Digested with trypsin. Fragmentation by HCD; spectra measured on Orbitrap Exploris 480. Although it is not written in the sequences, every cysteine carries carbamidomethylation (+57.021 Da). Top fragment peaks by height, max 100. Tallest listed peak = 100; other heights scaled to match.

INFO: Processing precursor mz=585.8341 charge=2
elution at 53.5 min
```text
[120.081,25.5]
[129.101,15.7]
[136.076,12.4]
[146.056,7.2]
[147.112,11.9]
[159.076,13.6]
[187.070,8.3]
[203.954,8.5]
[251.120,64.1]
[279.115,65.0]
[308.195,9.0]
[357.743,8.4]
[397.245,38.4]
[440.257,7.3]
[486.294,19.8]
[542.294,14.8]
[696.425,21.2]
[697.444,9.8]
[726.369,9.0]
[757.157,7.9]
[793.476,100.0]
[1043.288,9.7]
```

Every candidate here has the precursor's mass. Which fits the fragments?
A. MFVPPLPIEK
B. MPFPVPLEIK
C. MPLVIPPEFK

Choice A, MFVPPLPIEK.

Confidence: very strong
Peak assignments: 120.081 is immonium F | 129.101 is y1-H2O | 147.112 is y1 | 251.120 is a2 | 279.115 is b2 | 308.195 is int. PPL | 397.245 is y7(2+) | 486.294 is y4 | 696.425 is y6 | 793.476 is y7